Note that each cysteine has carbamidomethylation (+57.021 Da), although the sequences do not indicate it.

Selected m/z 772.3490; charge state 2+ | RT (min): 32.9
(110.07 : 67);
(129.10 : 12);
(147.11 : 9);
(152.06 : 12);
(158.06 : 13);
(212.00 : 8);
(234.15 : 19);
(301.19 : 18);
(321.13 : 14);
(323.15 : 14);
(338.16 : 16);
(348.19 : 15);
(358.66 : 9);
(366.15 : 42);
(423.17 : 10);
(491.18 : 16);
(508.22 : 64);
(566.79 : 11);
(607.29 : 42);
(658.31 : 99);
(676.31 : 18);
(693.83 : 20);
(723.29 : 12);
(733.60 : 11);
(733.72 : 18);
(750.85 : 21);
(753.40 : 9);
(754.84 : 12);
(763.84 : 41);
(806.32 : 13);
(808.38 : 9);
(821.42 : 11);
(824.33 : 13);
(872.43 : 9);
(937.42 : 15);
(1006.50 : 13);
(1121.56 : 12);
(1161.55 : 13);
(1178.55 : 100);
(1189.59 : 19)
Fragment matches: 110.07 = Imm-H; 129.10 = y1-H2O; 147.11 = y1; 158.06 = b1; 234.15 = y2; 338.16 = a3; 348.19 = y3; 366.15 = b3; 423.17 = b4; 491.18 = y4-NH3; 508.22 = y4; 607.29 = y5; 658.31 = y12^2+; 693.83 = y13^2+; 723.29 = b7; 763.84 = parent-NH3^2+; 806.32 = b8-H2O; 821.42 = y7; 824.33 = b8; 937.42 = b9; 1006.50 = y9; 1178.55 = y11
Peptide: [Carbamyl]-NAHGDANTIVCNSK
Conf.: firm, 99%
Molecular formula: C60H98N22O24S; Error: -0.7 ppm; Backbone bonds with an ion: 12 of 13; Protein match: Galectin-1 (LGALS1, P09382); Position in protein: 51-64; Taxon: Homo sapiens; Precursor neutral mass: 1542.683 Da

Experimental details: The sample was taken from Homo sapiens. Lysis, acetone precipitation, two-step trypsin digestion; some samples high-pH fractionated; nano-LC (100 cm column, 3 h gradient) on Orbitrap, data-dependent HCD; MaxQuant SILAC (13C6 Arg/Lys) quantification. Conditions of this sample: strain: HCA2-hTert; material: primary fibroblasts; genotype: wild type; treatment: heavy SILAC labeling (13C6 Arg, 13C6 Lys); time: 4 days of labeling; medium: SILAC MEM with 15% dialyzed FBS; setting: confluent quiescent culture; fraction: 4. Fragmentation by HCD.